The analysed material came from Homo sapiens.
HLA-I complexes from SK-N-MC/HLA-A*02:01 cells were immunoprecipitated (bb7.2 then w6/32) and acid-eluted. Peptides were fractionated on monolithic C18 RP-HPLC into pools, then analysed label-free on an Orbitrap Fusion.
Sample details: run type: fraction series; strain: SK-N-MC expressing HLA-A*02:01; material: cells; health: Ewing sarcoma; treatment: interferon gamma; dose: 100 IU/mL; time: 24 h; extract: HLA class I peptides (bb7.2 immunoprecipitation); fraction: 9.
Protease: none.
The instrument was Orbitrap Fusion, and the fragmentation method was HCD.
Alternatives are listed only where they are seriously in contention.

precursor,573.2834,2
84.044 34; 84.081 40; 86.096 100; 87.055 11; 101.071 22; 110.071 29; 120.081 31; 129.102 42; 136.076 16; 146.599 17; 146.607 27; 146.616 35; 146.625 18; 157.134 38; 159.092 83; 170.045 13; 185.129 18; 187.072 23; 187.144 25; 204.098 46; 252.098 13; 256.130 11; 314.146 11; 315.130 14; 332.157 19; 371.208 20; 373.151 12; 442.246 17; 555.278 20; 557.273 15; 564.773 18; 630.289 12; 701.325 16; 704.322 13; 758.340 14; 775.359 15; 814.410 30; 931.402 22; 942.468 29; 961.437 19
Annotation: {"Q-NH3 immonium": 84.044, "L/I immonium": 86.096, "N immonium": 87.055, "Q immonium": 101.071, "a2": 157.134, "W immonium": 159.092, "b2": 185.129, "y2-NH3": 187.072, "y2": 204.098, "y3-H2O": 314.146, "y3-NH3": 315.130, "y3": 332.157, "b3": 371.208, "internal-WAD": 373.151, "b4": 442.246, "b5": 557.273, "p-NH3²⁺": 564.773, "b7": 701.325, "y7": 704.322, "y8": 775.359, "b8": 814.410, "b9": 942.468, "y9": 961.437}
Possible peptides:
* ALWADSGIQNA (confidence 0.99)
Formula: C50H76N14O17; Monoisotopic mass: 1144.5513 Da; Precursor error: +0.8 ppm; Matched intensity: 62%; From protein: Guanine nucleotide-binding protein subunit alpha-13 (GNA13, Q14344)